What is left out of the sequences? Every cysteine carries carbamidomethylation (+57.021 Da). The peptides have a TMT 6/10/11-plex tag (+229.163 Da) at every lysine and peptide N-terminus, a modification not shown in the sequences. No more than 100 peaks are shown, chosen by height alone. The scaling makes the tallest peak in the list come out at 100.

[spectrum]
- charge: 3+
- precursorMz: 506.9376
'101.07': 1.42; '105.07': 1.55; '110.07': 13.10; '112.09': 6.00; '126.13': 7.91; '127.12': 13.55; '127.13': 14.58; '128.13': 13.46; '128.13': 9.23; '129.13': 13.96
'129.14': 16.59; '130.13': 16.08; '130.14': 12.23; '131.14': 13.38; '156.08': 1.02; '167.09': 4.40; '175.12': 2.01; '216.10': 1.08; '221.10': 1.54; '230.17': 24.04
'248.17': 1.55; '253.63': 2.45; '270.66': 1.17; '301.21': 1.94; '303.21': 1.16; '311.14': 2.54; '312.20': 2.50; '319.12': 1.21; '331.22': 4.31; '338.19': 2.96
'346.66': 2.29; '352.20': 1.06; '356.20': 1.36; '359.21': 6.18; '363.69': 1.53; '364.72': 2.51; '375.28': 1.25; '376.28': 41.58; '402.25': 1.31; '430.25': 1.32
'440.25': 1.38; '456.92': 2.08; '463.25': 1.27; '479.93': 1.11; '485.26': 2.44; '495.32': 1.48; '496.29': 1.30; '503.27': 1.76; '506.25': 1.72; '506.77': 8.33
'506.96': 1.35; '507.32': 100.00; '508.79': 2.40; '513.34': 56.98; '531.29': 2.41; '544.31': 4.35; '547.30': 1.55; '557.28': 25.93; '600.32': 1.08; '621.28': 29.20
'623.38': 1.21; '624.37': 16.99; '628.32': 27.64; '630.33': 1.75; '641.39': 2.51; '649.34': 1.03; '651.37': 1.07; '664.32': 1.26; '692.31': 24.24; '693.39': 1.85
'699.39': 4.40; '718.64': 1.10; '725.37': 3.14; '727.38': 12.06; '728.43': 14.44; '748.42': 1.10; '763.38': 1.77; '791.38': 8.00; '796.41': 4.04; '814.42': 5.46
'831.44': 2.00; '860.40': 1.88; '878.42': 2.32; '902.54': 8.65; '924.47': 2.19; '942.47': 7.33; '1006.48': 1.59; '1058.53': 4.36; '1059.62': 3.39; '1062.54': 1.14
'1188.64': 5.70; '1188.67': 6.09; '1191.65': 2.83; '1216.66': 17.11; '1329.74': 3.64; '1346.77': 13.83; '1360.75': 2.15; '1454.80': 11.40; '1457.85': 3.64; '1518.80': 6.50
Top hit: EM(+15.99)DAVSQHK (confidence 99%)
Calculated monoisotopic mass: 1517.7914 Da
Precursor error: -0.3 ppm
Matched intensity: 63%
Cleavages seen: 7 of 8
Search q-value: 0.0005
Protein match: Stalled ribosome sensor GCN1 (Gcn1, E9PVA8)
Location: 212-220
Measured neutral mass: 1517.791 Da
Order not fixed by the main ion series: M2-D3
Assigned peaks: {"101.07": "immonium Q", "110.07": "immonium H", "126.13": "tag reporter", "127.12": "tag reporter", "127.13": "tag reporter", "128.13": "tag reporter", "128.13": "tag reporter", "129.13": "tag reporter", "129.14": "tag reporter", "130.13": "tag reporter", "130.14": "tag reporter", "131.14": "tag reporter", "216.10": "internal SQ", "230.17": "tag ion", "331.22": "a1", "356.20": "y4-NH3 2+", "359.21": "b1", "364.72": "y4 2+", "376.28": "y1", "495.32": "y2-H2O", "513.34": "y2", "557.28": "b3-CH4SO", "621.28": "b3", "623.38": "y3-H2O", "624.37": "y3-NH3", "628.32": "b4-CH4SO", "641.39": "y3", "664.32": "a4", "692.31": "b4", "727.38": "b5-CH4SO", "728.43": "y4", "763.38": "a5", "791.38": "b5", "814.42": "b6-CH4SO", "860.40": "b6-H2O", "878.42": "b6", "942.47": "b7-CH4SO", "1006.48": "b7", "1518.80": "parent"}

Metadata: Sample source (organism): Mus musculus. Recorded for this sample: strain: C57BL/6J background; material: liver; tmt channels: wild type and ob/ob mouse livers. Proteolysis: trypsin. The spectra were recorded on Orbitrap Fusion Lumos. Note that fragments of known charge are reported as if singly charged.